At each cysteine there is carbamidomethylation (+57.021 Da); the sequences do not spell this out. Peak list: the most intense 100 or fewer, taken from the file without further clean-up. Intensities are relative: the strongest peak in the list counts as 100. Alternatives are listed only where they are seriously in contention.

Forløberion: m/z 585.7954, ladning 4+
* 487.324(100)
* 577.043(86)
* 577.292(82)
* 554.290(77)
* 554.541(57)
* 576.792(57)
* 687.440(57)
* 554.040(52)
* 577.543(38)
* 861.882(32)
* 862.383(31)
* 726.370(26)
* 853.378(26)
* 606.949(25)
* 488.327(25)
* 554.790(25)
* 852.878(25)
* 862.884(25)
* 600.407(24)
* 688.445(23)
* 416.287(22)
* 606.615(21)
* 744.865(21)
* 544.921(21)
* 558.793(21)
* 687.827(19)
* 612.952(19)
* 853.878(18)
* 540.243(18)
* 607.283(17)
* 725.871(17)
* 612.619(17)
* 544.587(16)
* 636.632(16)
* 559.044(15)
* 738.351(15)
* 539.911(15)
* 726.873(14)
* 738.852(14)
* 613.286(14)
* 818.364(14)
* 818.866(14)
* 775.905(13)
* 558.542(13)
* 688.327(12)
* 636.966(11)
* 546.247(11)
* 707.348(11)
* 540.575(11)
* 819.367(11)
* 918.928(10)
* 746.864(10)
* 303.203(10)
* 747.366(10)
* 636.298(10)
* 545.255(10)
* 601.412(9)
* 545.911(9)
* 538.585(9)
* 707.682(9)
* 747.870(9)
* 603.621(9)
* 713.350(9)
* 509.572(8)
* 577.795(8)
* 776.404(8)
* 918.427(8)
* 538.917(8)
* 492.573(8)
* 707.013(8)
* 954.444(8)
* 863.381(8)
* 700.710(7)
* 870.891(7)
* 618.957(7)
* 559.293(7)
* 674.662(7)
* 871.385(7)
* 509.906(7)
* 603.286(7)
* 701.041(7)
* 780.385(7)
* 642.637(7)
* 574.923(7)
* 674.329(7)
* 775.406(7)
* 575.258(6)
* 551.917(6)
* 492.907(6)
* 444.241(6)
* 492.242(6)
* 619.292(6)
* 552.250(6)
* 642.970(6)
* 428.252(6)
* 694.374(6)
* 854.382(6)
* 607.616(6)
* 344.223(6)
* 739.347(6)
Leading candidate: EMADRYDRLLETCSIALVGK 90%
Modifications: only the fixed ones
Elemental formula: C99H166N28O33S2
Calculated monoisotopic mass: 2339.1614 Da
Explained intensity: 30%
Bonds covered: 5 of 19
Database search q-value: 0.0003
Source protein: CTP synthase 1 (Ctps1, P70698)
Protein positions: 287-306
Taxon: Mus musculus
Stretches of unproven order: E1-C13, V18-K20
Explained peaks: 303.203 (y3+); 344.223 (y7++); 416.287 (y4+); 487.324 (y5+); 488.327 (y5+ iso1); 551.917 (b13+++); 552.250 (b13+++ iso1); 600.407 (y6+); 601.412 (y6+ iso1); 687.440 (y7+); 687.827 (b11-H2O++); 688.327 (b11-H2O++ iso1); 688.445 (y7+ iso1); 738.351 (b12-H2O++); 738.852 (b12-H2O++ iso1); 739.347 (b12-H2O++ iso2); 818.364 (b13-H2O++); 818.866 (b13-H2O++ iso1); 819.367 (b13-H2O++ iso2); 861.882 (b14-H2O++); 862.383 (b14-H2O++ iso1); 862.884 (b14-H2O++ iso2); 863.381 (b14-H2O++ iso3); 870.891 (b14++); 871.385 (b14++ iso1); 918.427 (b15-H2O++); 918.928 (b15-H2O++ iso1); 954.444 (b16-NH3++)

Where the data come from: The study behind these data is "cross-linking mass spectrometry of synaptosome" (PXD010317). The sample derives from Mus musculus. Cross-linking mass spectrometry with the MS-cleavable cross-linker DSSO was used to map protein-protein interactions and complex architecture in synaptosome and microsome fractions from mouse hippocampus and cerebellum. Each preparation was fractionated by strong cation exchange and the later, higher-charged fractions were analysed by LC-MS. Synaptosomes/microsomes isolated by sucrose-gradient centrifugation, cross-linked with 1 mM DSSO, reduced, alkylated, Lys-C/trypsin digested, SCX fractionated; C18 reversed-phase LC on Orbitrap with CID-MS2-MS3-ETD-MS2 acquisition. Sample conditions: run type: fraction series; strain: C57BL/6; material: hippocampus; extract: synaptosome fraction; treatment: DSSO cross-linking; fraction: SCX fraction 19. Proteins were subjected to digestion with trypsin. How were the spectra acquired? On LTQ Orbitrap Elite, using CID.